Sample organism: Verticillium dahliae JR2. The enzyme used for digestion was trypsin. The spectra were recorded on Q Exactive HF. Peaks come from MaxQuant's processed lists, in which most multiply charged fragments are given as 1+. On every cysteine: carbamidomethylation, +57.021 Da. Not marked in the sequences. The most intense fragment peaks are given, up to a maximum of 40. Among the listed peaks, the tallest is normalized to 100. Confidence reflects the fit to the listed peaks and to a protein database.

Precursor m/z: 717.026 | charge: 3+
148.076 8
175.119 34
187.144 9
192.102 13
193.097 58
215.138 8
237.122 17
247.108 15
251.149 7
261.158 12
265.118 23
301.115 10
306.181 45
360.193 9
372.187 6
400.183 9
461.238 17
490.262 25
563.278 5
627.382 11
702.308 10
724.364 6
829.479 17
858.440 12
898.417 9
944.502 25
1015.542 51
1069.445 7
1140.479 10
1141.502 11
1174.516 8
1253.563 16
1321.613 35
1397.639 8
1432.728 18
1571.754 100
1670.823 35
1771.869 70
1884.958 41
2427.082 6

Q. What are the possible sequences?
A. YTITVHLYANDRPDSIDR 0.99

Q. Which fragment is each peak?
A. 175.119 y1, 187.144 int TI-CO, 215.138 int TI, 237.122 a2, 247.108 b2-H2O, 251.149 int HL, 265.118 b2, 301.115 int AND, 360.193 b3-H2O, 461.238 b4-H2O, 490.262 y4, 724.364 b12²⁺, 858.440 y7, 1321.613 y11, 1571.754 y13, 1670.823 y14, 1771.869 y15, 1884.958 y16

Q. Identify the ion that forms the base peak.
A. The peak at m/z 1571.754 is assigned to y13, which represents the last 13 residues (HLYANDRPDSIDR), charge 1+.